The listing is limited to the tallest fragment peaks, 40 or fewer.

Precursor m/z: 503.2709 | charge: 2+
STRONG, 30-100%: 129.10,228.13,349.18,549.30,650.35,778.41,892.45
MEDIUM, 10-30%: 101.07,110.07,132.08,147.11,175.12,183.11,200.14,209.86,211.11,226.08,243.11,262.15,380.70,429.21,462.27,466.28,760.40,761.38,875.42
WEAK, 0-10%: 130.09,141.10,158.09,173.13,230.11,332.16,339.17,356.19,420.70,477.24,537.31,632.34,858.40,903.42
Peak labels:
101.07 immonium Q
158.09 y1-NH3
175.12 y1
200.14 a2
211.11 b2-NH3
228.13 b2
230.11 int QT
243.11 int NQ
262.15 y2
332.16 y3-NH3
339.17 b3-NH3
349.18 y3
356.19 b3
380.70 y7-H2O 2+
462.27 y4
549.30 y5
632.34 y6-H2O
650.35 y6
760.40 y7-H2O
761.38 y7-NH3
778.41 y7
875.42 y8-NH3
892.45 y8
Hits:
1) INQTSISSR [0.99]
Matched intensity: 75%; Cleavages seen: 8 of 8; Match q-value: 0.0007; Observed mass: 1004.527 Da

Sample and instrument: Origin (species): Macrostomum lignano. Conditions of this sample: strain: DV1. Peptides were produced with trypsin as the protease. Spectra were acquired by HCD fragmentation; the instrument was Q Exactive.